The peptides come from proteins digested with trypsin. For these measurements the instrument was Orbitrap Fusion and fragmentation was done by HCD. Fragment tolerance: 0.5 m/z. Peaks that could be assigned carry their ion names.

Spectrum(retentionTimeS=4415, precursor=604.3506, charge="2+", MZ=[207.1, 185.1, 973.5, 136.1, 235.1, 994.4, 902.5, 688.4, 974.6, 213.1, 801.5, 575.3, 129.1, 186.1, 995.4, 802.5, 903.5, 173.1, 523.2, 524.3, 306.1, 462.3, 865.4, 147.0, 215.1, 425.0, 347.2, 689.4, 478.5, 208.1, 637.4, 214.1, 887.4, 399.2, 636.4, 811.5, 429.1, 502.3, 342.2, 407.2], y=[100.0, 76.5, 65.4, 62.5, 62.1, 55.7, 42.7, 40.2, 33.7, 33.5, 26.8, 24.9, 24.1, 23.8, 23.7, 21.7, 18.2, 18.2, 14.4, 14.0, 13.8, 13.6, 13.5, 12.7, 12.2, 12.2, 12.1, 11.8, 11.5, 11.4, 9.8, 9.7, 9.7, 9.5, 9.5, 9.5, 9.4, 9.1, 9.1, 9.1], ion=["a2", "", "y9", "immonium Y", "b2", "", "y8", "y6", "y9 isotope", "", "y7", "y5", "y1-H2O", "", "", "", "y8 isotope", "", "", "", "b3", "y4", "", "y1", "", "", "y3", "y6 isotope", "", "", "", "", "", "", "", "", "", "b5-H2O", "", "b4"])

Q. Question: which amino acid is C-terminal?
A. Lysine, symbol K.

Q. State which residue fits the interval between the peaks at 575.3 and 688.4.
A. That is a gap of 113.1, so it matches leucine or isoleucine (L/I) (residue mass 113.1).

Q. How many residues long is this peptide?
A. Residues: 11.

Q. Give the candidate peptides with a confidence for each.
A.
- AYATLILDSIK - very high

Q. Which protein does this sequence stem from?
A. Sacsin (SACS, Q9NZJ4), residues 504 to 514.